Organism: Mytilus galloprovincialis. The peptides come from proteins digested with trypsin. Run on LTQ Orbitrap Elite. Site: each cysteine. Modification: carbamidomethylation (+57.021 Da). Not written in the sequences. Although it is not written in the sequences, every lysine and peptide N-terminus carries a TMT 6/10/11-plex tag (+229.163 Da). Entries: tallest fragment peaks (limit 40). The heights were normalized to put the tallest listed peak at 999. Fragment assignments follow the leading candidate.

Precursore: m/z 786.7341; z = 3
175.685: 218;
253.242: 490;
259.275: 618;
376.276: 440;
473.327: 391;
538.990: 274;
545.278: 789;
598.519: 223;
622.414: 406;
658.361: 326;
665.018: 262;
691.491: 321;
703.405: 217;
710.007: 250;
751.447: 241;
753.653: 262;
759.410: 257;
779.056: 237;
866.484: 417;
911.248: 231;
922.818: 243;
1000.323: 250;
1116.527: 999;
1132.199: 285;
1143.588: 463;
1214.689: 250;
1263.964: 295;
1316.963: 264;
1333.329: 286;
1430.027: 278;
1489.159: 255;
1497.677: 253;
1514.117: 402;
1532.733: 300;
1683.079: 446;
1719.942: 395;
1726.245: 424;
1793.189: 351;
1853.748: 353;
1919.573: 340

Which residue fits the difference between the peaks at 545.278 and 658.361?
The observed gap, 113.083, agrees with the residue mass of leucine or isoleucine (L/I), 113.084.

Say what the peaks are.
{"376.276": "y1 +K", "622.414": "y3 +FV", "751.447": "y4 +E", "866.484": "y5 +D", "1143.588": "y7 +NY", "545.278": "b3 +EAD", "658.361": "b4 +I", "759.410": "b5 +T", "1116.527": "b9"}

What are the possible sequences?
EADITGDGQVNYDEFVK (near certain, 99%)

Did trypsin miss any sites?
Zero missed sites.

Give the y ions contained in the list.
y1, y3, y4, y5 and y7.

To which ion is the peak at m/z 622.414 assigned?
m/z 622.414 is identified as y3, representing the last 3 residues (FVK), charge 1+.

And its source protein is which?
Sulfhydryl light chain (MGAL_10B078949, A0A8B6DJX5), residues 128 to 144.